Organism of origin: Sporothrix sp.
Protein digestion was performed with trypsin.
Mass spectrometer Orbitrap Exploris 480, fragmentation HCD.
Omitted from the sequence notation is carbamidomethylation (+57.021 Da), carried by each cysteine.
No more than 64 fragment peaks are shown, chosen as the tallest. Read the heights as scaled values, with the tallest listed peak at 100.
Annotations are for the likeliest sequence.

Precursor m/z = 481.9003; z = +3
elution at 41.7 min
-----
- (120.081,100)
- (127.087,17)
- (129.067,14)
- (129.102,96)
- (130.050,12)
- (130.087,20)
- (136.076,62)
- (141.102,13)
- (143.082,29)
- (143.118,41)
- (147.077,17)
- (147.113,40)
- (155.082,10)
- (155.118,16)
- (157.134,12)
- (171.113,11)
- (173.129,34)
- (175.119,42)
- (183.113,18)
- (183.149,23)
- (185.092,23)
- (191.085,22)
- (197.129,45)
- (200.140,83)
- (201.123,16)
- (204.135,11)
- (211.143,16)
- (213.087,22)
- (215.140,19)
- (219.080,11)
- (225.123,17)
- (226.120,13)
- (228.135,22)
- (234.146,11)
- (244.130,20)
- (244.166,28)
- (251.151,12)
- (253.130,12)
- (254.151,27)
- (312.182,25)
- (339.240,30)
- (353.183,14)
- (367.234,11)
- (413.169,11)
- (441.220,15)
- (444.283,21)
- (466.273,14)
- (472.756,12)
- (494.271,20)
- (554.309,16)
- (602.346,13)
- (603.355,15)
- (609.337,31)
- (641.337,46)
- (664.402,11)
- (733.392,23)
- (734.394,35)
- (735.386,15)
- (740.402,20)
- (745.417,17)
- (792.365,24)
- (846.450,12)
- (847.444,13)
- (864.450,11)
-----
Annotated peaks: y1 +R = 175.119 | y2 +H = 312.182 | y3 +E = 441.220 | y4 +L = 554.309 | y5 +S = 641.337 | y6 +V = 740.402 | b2 +DP = 213.087 | b4 +EA = 413.169 | a2 = 185.092 | immonium Y = 136.076
Top hit: DPEAYQVSLEHR
Estimated probability: 99%
PTMs: none; Chemical formula: C62H94N18O22; Mass error: +0.0 ppm; Explained intensity: 18%; Backbone bonds with an ion: 8 of 11; Neutral mass: 1442.679 Da